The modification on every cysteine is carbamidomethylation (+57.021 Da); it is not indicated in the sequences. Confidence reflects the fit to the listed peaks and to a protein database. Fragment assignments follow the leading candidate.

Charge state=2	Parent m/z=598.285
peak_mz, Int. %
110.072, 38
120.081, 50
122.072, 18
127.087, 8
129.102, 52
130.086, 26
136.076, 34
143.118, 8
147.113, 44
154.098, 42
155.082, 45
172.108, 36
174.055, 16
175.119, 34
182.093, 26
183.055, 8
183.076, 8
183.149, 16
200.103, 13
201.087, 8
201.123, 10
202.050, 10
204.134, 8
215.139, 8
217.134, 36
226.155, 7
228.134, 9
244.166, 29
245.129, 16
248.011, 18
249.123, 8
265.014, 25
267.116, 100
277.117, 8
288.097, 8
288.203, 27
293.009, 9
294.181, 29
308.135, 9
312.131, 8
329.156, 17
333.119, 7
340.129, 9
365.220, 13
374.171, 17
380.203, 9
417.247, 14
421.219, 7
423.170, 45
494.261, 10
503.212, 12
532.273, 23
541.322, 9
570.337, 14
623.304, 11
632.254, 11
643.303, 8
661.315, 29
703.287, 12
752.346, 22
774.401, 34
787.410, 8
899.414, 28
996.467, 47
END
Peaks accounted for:
120.081	imm. F
129.102	y1-18
130.086	y1-17
147.113	y1
172.108	a2
182.093	b2-18
183.076	b2-17
200.103	b2
294.181	y2
365.220	y3
374.171	int(PFE)
494.261	y4
503.212	int(PFEE)
623.304	y5
632.254	int(PFEEE)
752.346	y6
899.414	y7
996.467	y8
First choice: QAPFEEEAFK
Conf.: 0.99
Elemental formula: C55H78N12O18
Calculated monoisotopic mass: 1194.5557 Da
Intensity explained: 34%
Cleavages seen: 8 of 9
Peptide ends: one end was not made by the enzyme
Order not shown by the fragments: Q1-A2

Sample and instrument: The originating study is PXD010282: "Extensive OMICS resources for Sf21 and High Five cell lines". Species in the dataset: Spodoptera frugiperda and Trichoplusia ni. Conditions of this sample: strain: Sf21; material: cells; extract: tryptic peptides, high pH reversed-phase prefractionated; method: MaxQuant Andromeda peak list, HCD FTMS. The sample was digested using trypsin. Peaks come from MaxQuant's processed lists, in which most multiply charged fragments are given as 1+.